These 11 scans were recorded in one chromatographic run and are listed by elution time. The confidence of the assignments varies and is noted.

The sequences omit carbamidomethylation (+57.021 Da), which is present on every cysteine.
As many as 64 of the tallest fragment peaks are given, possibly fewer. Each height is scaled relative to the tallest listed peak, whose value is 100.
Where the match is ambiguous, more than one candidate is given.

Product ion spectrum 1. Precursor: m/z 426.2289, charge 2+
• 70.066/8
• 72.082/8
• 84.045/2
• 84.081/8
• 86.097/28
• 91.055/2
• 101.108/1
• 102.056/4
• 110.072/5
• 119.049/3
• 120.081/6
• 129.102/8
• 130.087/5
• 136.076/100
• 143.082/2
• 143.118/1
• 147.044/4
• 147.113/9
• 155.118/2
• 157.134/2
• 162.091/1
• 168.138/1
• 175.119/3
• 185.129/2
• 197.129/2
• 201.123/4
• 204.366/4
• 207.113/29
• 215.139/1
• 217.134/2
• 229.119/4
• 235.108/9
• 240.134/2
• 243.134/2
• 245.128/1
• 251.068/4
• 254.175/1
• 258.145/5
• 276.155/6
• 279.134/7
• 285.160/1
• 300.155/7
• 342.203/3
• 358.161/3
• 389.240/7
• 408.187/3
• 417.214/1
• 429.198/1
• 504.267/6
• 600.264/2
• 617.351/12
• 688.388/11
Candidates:
1. YALDLEK (prob. 95%)
Chemical formula: C39H62N8O13
Theoretical neutral mass: 850.4436 Da
Mass error: -0.5 ppm
Fragment assignments: 147.113 (y1+), 276.155 (y2+), 389.240 (y3+), 504.267 (y4+), 617.351 (y5+), 688.388 (y6+), 235.108 (b2+), 129.102 (y1-H2O+), 130.087 (y1-NH3+), 258.145 (y2-H2O+), 207.113 (a2+), 157.134 (internal AL-CO), 185.129 (internal AL), 201.123 (internal LD-CO), 215.139 (internal LE-CO), 229.119 (internal LD), 243.134 (internal LE), 300.155 (internal ALD), 342.203 (internal LDL), 358.161 (internal DLE), 84.045 (imm E-H2O), 84.081 (imm K-NH3), 86.097 (imm L/I), 101.108 (imm K), 102.056 (imm E), 136.076 (imm Y)

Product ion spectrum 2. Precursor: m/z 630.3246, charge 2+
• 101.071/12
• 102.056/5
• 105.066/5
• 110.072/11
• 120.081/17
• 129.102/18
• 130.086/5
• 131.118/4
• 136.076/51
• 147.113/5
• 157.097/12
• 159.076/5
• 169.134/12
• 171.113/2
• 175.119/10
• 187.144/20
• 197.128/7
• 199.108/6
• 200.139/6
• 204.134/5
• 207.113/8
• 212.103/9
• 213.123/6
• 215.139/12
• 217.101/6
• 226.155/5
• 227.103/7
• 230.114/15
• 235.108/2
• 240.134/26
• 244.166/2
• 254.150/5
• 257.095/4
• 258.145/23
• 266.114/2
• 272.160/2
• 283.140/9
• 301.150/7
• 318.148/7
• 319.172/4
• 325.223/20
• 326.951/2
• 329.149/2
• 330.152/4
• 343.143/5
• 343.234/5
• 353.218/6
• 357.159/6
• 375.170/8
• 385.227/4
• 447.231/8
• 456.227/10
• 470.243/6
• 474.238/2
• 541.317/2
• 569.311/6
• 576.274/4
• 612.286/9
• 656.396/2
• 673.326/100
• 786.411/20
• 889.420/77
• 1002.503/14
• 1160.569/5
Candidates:
1. KELCAAVSPER (prob. 65%)
2. ITCLPVEAGSGR (prob. 5%)
Different peptides fit this precursor.
Fragment assignments (top candidate): 175.119 (y1+), 889.420 (y8+), 1002.503 (y9+), 258.145 (b2+), 240.134 (b2-H2O+), 353.218 (b3-H2O+), 343.234 (a3+), 102.056 (imm E)

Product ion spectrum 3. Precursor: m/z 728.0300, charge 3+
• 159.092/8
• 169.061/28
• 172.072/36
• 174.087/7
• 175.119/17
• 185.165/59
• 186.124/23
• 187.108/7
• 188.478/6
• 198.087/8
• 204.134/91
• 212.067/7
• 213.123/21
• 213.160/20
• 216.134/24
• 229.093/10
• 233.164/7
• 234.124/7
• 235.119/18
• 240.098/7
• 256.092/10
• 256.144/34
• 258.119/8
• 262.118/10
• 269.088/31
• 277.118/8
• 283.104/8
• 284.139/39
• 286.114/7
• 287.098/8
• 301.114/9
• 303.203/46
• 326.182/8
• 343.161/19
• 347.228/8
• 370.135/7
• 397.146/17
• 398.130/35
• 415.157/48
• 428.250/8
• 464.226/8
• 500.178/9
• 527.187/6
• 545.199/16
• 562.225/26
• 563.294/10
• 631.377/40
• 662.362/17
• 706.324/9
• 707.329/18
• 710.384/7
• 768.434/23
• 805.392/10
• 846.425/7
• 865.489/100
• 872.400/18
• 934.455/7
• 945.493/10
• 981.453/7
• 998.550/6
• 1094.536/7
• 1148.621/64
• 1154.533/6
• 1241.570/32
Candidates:
1. [+42.0106]-SGNNFEQSKPWPHGTAVVGK (prob. 90%)
Chemical formula: C97H144N28O30
Theoretical neutral mass: 2181.0603 Da
Mass error: +3.6 ppm
Fragment assignments: 204.134 (y2+), 303.203 (y3+), 631.377 (y7+), 768.434 (y8+), 865.489 (y9+), 1148.621 (y11+), 301.114 (b3+), 415.157 (b4+), 562.225 (b5+), 186.124 (y2-H2O+), 187.108 (y2-NH3+), 169.061 (b2-H2O+), 283.104 (b3-H2O+), 397.146 (b4-H2O+), 398.130 (b4-NH3+), 545.199 (b5-NH3+), 981.453 (b18-NH3++), 172.072 (internal GN), 216.134 (internal SK), 229.093 (internal NN), 234.124 (internal NF-CO), 235.119 (internal PH), 256.144 (internal PW-CO), 262.118 (internal NF), 277.118 (internal FE), 284.139 (internal PW), 286.114 (internal GNN), 464.226 (internal PHGTA), 563.294 (internal PHGTAV), 159.092 (imm W)

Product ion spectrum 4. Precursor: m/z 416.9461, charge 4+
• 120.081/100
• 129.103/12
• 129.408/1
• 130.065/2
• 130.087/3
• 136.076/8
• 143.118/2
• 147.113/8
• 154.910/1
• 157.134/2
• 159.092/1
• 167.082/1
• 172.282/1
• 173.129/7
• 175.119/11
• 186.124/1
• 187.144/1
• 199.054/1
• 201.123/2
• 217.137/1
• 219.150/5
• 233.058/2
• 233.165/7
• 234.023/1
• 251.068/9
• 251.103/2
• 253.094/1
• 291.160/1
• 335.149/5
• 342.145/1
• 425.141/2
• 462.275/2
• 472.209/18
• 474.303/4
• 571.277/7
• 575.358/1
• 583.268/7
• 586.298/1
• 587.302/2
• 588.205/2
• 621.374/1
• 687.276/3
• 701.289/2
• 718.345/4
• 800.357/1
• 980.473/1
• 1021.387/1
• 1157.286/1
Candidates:
1. FLGDHDYVFVHCR (prob. 90%)
Chemical formula: C76H105N21O20S
Theoretical neutral mass: 1663.7565 Da
Mass error: -0.8 ppm
Fragment assignments: 175.119 (y1+), 335.149 (y2+), 472.209 (y3+), 571.277 (y4+), 718.345 (y5+), 980.473 (y7+), 233.165 (a2+), 253.094 (internal DH), 425.141 (internal GDHD), 120.081 (imm F), 136.076 (imm Y)

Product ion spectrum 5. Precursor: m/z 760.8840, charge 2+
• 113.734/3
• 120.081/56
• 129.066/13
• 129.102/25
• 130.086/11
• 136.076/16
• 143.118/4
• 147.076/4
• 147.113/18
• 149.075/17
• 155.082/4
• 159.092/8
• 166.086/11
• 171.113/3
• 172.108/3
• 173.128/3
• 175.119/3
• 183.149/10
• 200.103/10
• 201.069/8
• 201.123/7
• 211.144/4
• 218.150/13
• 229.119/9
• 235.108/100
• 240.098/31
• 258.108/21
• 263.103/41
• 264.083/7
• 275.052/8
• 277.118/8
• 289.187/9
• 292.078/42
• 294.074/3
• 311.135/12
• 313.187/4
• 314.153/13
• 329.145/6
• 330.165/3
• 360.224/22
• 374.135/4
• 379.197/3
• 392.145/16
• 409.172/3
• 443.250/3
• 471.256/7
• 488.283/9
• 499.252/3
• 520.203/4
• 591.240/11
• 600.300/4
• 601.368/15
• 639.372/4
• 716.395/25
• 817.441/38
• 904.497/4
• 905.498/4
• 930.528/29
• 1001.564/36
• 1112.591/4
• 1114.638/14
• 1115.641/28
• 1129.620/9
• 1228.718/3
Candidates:
1. EQDFAVELTEIAR (prob. 35%)
Fragment assignments: 175.119 (y1+), 488.283 (y4+), 930.528 (y8+), 1001.564 (y9+), 258.108 (b2+), 520.203 (b4+), 591.240 (b5+), 471.256 (y4-NH3+), 240.098 (b2-H2O+), 443.250 (internal VELT), 120.081 (imm F)

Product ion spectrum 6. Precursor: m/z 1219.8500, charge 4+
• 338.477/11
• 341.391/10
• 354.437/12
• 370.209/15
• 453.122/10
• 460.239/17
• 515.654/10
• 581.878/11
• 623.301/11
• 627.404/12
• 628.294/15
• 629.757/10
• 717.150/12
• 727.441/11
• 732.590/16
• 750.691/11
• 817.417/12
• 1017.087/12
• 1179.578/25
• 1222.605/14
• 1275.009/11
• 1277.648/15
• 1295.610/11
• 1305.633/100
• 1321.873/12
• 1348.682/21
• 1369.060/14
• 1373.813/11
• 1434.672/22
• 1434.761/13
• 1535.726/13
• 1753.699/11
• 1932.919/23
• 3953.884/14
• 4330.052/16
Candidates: no confident match

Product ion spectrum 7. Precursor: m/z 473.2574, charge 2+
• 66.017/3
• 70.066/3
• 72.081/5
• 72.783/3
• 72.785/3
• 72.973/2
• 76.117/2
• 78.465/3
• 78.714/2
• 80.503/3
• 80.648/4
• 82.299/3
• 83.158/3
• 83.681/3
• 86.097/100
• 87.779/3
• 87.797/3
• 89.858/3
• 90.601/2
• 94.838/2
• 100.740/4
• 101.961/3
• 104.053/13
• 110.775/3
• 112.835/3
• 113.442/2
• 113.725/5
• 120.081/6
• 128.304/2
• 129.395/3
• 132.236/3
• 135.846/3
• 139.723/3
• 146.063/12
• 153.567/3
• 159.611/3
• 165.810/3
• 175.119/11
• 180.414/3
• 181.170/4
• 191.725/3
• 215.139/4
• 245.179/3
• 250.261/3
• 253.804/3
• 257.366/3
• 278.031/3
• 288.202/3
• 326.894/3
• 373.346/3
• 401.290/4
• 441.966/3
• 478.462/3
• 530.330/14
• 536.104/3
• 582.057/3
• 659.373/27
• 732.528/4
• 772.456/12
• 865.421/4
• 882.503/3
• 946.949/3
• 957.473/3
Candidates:
1. [+42.0106]-MLEELLR (prob. 25%)
2. [+42.0106]-MLEELIR (prob. 25%)
3. [+42.0106]-MIEEILR (prob. 25%)
4. [+42.0106]-MIEELLR (prob. 25%)
I/L variants: identical fragment masses.
Fragment assignments (top candidate): 175.119 (y1+), 288.202 (y2+), 401.290 (y3+), 530.330 (y4+), 659.373 (y5+), 772.456 (y6+), 146.063 (a1+), 86.097 (imm L/I), 104.053 (imm M)

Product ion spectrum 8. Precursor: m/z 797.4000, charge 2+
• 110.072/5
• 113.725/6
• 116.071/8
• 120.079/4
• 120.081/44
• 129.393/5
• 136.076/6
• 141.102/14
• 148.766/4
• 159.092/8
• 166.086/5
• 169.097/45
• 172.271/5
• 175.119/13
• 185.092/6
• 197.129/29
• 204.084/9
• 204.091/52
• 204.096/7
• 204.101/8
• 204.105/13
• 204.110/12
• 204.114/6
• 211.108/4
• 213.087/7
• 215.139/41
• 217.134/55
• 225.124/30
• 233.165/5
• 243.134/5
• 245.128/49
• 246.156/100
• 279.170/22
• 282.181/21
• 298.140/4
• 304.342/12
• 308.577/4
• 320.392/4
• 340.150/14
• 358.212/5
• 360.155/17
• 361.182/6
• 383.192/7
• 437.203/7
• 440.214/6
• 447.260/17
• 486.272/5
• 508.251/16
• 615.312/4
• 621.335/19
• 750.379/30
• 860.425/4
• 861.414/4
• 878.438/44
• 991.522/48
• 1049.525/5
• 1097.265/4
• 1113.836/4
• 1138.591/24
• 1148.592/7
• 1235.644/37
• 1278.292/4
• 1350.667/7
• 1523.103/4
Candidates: none found

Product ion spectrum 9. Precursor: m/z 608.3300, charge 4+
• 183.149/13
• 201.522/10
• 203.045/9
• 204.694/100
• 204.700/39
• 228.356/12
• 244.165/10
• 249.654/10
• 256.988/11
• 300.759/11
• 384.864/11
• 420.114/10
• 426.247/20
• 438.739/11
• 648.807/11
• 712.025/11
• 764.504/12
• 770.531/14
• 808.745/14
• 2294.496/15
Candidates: unidentified

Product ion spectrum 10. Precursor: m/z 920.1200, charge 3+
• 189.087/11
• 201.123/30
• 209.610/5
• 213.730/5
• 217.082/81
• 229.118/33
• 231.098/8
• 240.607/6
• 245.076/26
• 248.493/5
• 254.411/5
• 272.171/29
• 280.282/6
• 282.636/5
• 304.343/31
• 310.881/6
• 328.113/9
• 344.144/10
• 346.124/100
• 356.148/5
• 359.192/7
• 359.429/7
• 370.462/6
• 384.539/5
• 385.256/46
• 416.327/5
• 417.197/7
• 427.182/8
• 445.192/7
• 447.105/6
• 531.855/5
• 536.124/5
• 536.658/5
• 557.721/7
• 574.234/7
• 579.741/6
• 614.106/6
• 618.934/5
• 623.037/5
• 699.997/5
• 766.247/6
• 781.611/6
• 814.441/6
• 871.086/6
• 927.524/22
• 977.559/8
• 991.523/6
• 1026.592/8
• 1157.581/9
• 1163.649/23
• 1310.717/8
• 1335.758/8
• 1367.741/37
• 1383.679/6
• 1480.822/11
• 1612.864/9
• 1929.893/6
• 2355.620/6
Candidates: unassigned

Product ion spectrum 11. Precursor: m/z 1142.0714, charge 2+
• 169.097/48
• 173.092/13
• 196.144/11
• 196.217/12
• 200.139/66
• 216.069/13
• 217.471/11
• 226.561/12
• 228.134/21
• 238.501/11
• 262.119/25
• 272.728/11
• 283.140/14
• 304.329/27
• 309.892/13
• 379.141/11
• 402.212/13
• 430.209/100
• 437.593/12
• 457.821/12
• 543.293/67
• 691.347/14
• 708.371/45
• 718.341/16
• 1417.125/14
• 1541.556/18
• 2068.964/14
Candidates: no confident match

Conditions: The peptides result from digestion with trypsin. Instrument | Q Exactive.